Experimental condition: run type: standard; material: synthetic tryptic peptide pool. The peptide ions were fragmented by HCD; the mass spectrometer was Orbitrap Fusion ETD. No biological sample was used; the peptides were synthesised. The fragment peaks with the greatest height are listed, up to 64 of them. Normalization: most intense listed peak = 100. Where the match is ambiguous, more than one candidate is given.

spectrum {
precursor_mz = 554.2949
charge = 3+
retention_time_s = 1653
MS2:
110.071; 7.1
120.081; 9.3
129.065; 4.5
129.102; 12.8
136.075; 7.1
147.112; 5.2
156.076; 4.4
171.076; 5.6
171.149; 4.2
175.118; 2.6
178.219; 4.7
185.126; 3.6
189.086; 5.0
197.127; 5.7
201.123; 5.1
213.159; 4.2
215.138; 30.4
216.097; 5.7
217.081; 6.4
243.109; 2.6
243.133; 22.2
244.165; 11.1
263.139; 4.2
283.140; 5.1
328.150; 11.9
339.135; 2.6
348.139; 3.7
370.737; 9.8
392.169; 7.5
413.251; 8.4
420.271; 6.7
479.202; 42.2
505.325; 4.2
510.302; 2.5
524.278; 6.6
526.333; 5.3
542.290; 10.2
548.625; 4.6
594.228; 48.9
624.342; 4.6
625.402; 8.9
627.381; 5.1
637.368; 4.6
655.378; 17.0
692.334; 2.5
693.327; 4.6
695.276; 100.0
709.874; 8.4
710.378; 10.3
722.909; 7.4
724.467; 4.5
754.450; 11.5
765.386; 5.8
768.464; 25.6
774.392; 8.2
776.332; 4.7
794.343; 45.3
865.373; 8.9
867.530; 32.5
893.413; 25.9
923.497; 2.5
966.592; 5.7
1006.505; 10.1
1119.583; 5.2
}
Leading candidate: IENGKLIVVTDSC[+57.0215]GR - high
Chemical formula: C69H121N21O24S
Monoisotopic mass: 1659.8614 Da
Mass error: +0.9 ppm
Matched intensity: 74%
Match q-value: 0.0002
Precursor neutral mass: 1659.863 Da
Identified fragments: 175.118 is y1 | 189.086 is internal TD-CO | 201.123 is internal VT | 213.159 is internal IV | 215.138 is a2 | 217.081 is internal TD | 243.133 is b2 | 263.139 is b5-NH3^2+ | 339.135 is y6-H2O^2+ | 348.139 is y6^2+ | 392.169 is y3 | 413.251 is internal NGKL | 479.202 is y4 | 524.278 is b5-H2O | 542.290 is b5 | 548.625 is p-NH3^3+ | 594.228 is y5 | 624.342 is y11^2+ | 627.381 is a6 | 637.368 is b6-H2O | 655.378 is b6 | 695.276 is y6 | 709.874 is y13^2+ | 710.378 is y13^2+ isotope | 765.386 is y14-H2O^2+ | 768.464 is b7 | 774.392 is y14^2+ | 776.332 is y7-H2O | 794.343 is y7 | 867.530 is b8 | 893.413 is y8 | 966.592 is b9 | 1006.505 is y9 | 1119.583 is y10